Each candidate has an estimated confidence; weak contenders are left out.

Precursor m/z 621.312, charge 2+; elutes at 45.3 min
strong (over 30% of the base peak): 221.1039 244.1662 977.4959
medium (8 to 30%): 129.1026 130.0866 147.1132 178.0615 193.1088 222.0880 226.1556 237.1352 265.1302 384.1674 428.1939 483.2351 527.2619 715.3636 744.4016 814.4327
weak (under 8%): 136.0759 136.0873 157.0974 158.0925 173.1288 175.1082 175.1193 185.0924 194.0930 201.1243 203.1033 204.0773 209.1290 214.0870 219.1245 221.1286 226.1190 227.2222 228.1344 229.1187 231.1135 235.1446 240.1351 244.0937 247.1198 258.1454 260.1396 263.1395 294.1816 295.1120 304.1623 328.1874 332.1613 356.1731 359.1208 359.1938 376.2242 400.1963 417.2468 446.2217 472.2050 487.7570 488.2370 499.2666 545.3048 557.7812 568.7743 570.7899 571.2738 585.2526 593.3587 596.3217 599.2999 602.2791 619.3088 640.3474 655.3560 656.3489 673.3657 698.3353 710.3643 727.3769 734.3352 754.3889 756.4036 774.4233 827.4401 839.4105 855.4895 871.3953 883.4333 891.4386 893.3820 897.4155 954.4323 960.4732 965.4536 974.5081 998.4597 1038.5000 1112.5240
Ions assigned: [(129.1026, "y1-H2O"), (130.0866, "y1-NH3"), (136.0759, "immonium Y"), (147.1132, "y1"), (226.1556, "y2-H2O"), (228.1344, "internal-IN"), (235.1446, "internal-YV-CO"), (237.1352, "a2"), (244.0937, "internal-NE"), (244.1662, "y2"), (247.1198, "b2-H2O"), (263.1395, "internal-YV"), (265.1302, "b2"), (359.1208, "internal-NED"), (359.1938, "y3"), (376.2242, "internal-YVI"), (400.1963, "a3"), (428.1939, "b3"), (472.2050, "internal-INED"), (488.2370, "y4"), (499.2666, "a4"), (527.2619, "b4"), (557.7812, "y9 2+"), (585.2526, "y5-NH3"), (602.2791, "y5"), (640.3474, "b5"), (698.3353, "y6-NH3"), (715.3636, "y6"), (754.3889, "b6"), (814.4327, "y7"), (883.4333, "b7"), (960.4732, "y8-NH3"), (977.4959, "y8"), (998.4597, "b8")]
Interpretation: (+26)-THYVINEDPK [85%] or none of these [15%]
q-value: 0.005 | Observed mass: 1240.609 Da | Order not shown by the fragments: none

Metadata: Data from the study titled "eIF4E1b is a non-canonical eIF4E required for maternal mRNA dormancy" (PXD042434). This sample is of Danio rerio origin. The study asks how the germline-specific cap-binding protein eIF4E1b stores and represses maternal mRNAs in zebrafish. Interaction partners were identified by anti-GFP immunoprecipitation with mass spectrometry from oocytes and embryos expressing GFP-tagged eIF4E1b or eIF4E1c, with wild-type lysates as bead controls. TMT proteomics of embryo stages and proteomics of mutant gonads were also performed. Digestion was done with trypsin. MS/MS fragmentation: HCD.